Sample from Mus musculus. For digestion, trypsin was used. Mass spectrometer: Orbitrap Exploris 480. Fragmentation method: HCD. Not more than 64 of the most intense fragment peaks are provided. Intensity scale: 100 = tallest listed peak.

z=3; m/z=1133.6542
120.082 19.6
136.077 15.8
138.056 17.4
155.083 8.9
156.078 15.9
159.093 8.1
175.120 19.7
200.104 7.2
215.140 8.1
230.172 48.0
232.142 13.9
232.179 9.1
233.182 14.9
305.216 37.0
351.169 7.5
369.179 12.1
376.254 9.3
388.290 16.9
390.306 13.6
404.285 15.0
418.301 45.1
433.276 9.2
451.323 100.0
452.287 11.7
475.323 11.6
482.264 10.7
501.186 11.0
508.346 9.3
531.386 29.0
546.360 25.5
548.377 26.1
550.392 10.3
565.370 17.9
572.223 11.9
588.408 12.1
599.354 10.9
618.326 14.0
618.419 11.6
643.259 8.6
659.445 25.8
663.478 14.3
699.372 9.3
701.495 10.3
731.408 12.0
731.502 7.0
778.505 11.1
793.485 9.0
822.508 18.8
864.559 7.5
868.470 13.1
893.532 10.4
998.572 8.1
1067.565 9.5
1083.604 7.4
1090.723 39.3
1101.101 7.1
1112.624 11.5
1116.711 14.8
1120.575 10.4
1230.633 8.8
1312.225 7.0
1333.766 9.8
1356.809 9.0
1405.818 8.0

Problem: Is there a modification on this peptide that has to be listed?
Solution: Modified: yes (a TMTpro tag on the N-terminus, a TMTpro tag on K12 and a TMTpro tag on K23).

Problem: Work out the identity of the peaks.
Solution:
  451.323 y1+
  550.392 y2+
  663.478 y3+
  778.505 y4+
  893.532 y5+
  418.301 b1+
  531.386 b2+
  618.419 b3+
  731.502 b4+
  1333.766 b10+
  1083.604 b15++
  390.306 a1+
  305.216 tag ion

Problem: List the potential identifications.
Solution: (+304.21)-LISLTSALDDNK(+304.21)DGNINIDDLVK(+304.21), probability 99%